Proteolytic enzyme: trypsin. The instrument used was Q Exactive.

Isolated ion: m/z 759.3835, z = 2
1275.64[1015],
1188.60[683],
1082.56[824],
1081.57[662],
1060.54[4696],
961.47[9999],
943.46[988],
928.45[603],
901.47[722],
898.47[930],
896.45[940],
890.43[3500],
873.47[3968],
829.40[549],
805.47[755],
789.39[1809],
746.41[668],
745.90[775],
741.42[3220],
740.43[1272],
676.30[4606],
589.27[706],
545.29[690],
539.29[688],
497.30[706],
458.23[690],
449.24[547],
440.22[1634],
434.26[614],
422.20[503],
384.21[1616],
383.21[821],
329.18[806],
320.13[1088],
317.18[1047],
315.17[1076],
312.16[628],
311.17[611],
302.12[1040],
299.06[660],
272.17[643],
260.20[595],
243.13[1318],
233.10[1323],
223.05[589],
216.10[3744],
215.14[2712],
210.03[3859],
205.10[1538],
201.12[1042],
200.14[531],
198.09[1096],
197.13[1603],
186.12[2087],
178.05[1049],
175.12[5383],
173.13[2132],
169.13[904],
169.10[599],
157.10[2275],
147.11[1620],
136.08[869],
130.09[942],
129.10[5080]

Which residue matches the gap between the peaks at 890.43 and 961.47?
Here the gap is 71.04, a match for alanine (A) with its residue mass of 71.04.

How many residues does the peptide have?
14 amino acid residues.

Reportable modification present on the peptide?
No, nothing to report.

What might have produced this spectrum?
  EISQVATISANNDR (confidence 0.99)

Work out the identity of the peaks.
- 175.12: y1
- 589.27: y5
- 676.30: y6
- 789.39: y7
- 890.43: y8
- 961.47: y9
- 1060.54: y10
- 1188.60: y11
- 1275.64: y12
- 243.13: b2
- 458.23: b4
- 943.46: y9-H2O
- 312.16: b3-H2O
- 440.22: b4-H2O
- 539.29: b5-H2O
- 215.14: a2
- 311.17: int. ISQ-H2O
- 315.17: int. SQV
- 329.18: int. ISQ